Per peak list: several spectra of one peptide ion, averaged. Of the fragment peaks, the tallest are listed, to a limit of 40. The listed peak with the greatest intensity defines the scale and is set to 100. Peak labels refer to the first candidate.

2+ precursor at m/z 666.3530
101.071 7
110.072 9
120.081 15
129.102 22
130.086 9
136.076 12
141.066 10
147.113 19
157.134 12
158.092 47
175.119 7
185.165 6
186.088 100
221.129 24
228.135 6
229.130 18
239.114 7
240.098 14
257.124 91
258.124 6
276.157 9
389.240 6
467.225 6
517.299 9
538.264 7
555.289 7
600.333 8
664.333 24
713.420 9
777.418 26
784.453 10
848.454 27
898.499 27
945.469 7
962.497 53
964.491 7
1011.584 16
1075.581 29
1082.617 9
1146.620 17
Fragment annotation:
- y1, 147.113
- y2, 276.157
- y3, 389.240
- y4, 517.299
- y5, 664.333
- y6, 777.418
- y7, 848.454
- y8, 962.497
- y9, 1075.581
- y10, 1146.620
- b2, 186.088
- b3, 257.124
- b6, 555.289
- y1-H2O, 129.102
- y1-NH3, 130.086
- y6-CH4SO, 713.420
- y7-CH4SO, 784.453
- y8-CH4SO, 898.499
- y8-NH3, 945.469
- y9-CH4SO, 1011.584
- y10-CH4SO, 1082.617
- y11-H2O^2, 600.333
- b3-H2O, 239.114
- b3-NH3, 240.098
- b5-NH3, 467.225
- b6-NH3, 538.264
- a2, 158.092
- a3, 229.130
- internal LN, 228.135
- immonium Q, 101.071
- b3 iso1, 258.124
Best hit: NAALNAIM(ox)QIEK - 0.99
Modified residues: oxidation on M8
Chemical formula: C56H98N16O19S
Backbone bonds with an ion: 10 of 11
Stretches of unproven order: N1-A2

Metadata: Source organism: Escherichia coli. Dissociation method: HCD.